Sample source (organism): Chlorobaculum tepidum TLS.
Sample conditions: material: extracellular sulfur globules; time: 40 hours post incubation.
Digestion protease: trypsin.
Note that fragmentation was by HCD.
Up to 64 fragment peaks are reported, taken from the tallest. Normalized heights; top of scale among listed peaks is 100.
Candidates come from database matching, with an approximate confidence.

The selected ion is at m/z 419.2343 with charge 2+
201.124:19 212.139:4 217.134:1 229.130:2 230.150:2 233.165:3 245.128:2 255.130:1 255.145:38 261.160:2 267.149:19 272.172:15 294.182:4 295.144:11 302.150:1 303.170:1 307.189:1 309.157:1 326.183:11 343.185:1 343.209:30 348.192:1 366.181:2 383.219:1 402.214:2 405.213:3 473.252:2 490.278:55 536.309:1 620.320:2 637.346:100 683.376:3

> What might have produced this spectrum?
SIFFAPR
Confidence: confident

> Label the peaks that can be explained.
y5 (637.35); y4 (490.28); y2-NH3 (255.15); y3 (343.21); b2 (201.12); internal-FF-CO (267.15); y2 (272.17); internal-FF (295.14); y3-NH3 (326.18); internal-IF-CO (233.17); y4-NH3 (473.25); y5-NH3 (620.32); internal-FFA (366.18); internal-IF (261.16); b3 (348.19)

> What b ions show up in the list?
b2 and b3.

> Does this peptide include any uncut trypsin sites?
Missed cleavages: none.